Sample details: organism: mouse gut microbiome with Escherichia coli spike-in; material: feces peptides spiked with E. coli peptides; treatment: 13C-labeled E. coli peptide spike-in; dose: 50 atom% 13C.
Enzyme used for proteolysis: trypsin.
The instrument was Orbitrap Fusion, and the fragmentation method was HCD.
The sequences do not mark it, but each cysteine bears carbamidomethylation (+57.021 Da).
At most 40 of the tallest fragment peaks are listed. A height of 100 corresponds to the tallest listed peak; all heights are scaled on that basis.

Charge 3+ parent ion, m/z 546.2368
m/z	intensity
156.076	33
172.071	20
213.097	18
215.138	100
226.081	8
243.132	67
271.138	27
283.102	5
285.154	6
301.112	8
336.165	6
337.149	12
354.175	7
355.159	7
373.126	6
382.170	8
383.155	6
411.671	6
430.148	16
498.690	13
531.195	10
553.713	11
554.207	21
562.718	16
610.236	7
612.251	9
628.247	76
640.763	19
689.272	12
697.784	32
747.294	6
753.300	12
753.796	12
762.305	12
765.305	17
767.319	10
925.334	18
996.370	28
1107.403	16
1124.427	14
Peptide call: IENGVQACHPTGCGH (99%)
Modifications: only the fixed ones; Molecular formula: C65H101N23O23S2; Calculated mass: 1635.6882 Da; Share of listed intensity explained: 92%; Backbone bonds with an ion: 14 of 14; Observed mass: 1635.689 Da
Peaks accounted for:
156.076	33	y1
172.071	20	int(NG)
213.097	18	y2
215.138	100	a2
226.081	8	unknown
243.132	67	b2
271.138	27	int(NGV)
283.102	5	int(ENG-H2O)
285.154	6	int(GVQ)
301.112	8	int(ENG)
336.165	6	int(HPT)
337.149	12	unknown
354.175	7	unknown
355.159	7	unknown
373.126	6	y3
382.170	8	unknown
383.155	6	y7++
411.671	6	unknown
430.148	16	y4
498.690	13	y9++
531.195	10	y5
553.713	11	y10-H2O++
554.207	21	y10-NH3++
562.718	16	y10++
610.236	7	y6-H2O
612.251	9	y11++
628.247	76	y6
640.763	19	y12++
689.272	12	y13-NH3++
697.784	32	y13++
747.294	6	y7-H2O
753.300	12	y14-H2O++
753.796	12	y14-NH3++
762.305	12	y14++
765.305	17	y7
767.319	10	unknown
925.334	18	y8
996.370	28	y9
1107.403	16	y10-NH3
1124.427	14	y10